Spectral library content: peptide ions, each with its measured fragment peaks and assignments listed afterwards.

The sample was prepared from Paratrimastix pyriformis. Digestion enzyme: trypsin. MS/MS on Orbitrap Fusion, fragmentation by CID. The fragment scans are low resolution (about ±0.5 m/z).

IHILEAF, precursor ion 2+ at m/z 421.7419
120.2 / 10 "F immonium"
166.1 / 54 "y1"
167.0 / 1
237.2 / 29 "y2"
238.0 / 1
251.2 / 4 "b2"
339.2 / 5
348.3 / 2 "y3-18"
364.3 / 4 "b3"
366.2 / 4 "y3"
376.3 / 2
389.8 / 2
395.5 / 9
398.8 / 6
403.7 / 2
412.7 / 23 "precursor-18(2+)"
473.4 / 5
474.3 / 2
477.4 / 7 "b4"
479.2 / 3 "y4"
548.4 / 1
564.3 / 1
592.3 / 3 "y5"
606.3 / 29 "b5"
607.2 / 1 "b5 iso1"
659.5 / 2 "b6-18"
676.7 / 1
677.5 / 100 "b6"
690.3 / 1
691.2 / 1
790.4 / 2
ID confidence: very strong, 99%